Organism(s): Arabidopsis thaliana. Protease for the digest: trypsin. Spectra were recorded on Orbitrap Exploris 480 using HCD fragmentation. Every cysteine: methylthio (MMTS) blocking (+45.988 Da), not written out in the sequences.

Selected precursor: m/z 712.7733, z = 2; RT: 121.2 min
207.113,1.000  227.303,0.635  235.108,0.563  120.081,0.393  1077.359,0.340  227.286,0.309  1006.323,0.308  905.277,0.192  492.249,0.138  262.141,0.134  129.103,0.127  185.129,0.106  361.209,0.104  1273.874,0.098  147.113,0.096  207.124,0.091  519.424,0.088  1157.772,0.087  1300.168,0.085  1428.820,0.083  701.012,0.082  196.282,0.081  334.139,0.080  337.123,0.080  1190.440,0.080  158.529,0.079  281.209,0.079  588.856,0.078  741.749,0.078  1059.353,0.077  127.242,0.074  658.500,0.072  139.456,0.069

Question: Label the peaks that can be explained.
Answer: 207.113 a2; 235.108 b2; 120.081 imm(F); 1077.359 y9; 1006.323 y8; 905.277 y7; 492.249 y4; 262.141 y2; 129.103 y1-18; 185.129 int. LA; 361.209 y3; 147.113 y1; 1190.440 y10; 1059.353 y9-18

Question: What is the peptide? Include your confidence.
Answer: {"SFLATCCDMVDK": 0.99}

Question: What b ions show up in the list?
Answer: b2.

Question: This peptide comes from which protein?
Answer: Protein REBELOTE (RBL, Q0WVH0), residues 112 to 123; it is shared, with other genes numbering 2.